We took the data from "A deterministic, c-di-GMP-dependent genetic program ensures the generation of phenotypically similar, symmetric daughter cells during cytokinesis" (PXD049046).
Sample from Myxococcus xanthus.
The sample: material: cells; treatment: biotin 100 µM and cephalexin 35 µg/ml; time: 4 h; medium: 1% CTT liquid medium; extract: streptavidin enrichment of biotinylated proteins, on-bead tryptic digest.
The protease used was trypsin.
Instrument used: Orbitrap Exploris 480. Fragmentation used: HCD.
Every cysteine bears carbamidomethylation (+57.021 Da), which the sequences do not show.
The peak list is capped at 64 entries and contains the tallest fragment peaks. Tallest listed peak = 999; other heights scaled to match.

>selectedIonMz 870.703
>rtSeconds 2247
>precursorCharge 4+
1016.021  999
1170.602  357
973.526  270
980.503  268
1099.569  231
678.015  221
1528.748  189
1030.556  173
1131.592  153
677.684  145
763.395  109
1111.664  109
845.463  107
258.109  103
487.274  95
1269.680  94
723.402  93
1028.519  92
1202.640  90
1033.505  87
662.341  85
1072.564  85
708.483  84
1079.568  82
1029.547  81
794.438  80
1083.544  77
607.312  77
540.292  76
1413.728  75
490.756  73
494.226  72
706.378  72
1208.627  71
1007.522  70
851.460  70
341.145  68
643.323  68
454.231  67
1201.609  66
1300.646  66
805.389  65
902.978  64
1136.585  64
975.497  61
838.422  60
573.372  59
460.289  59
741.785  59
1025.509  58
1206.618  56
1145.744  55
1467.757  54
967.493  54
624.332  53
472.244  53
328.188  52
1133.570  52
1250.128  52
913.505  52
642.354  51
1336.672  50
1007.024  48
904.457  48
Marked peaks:
ion	m/z
y4	460.289
y6	662.341
y7	763.395
y9	973.526
y9^2+	487.274
y10	1030.556
y11	1131.592
y12	1202.640
y18^2+	902.978
y19^2+	967.493
y20^2+	1016.021
y21^2+	1072.564
y22^2+	1136.585
b6	624.332
b7	723.402
b8	794.438
b9	851.460
b10	980.503
b11	1079.568
b12	1208.627
b13	1336.672
y20-18^2+	1007.024
y20-17^2+	1007.522
b5-17	494.226
b6-17	607.312
b7-17	706.378
internal EQ	258.109
Peptide: QPGVELVAGEVEQLPEDGPVVIATGPLTSDALTR with a sodium ion in place of a proton (+21.982 Da) (unlocalised)
P(correct): 0.90
Runners-up: none found
Protein match: Methylenetetrahydrofolate--tRNA-(uracil-5-)-methyltransferase TrmFO (trmFO, Q9S449); Organism: Myxococcus xanthus; Measured neutral mass: 3478.783 Da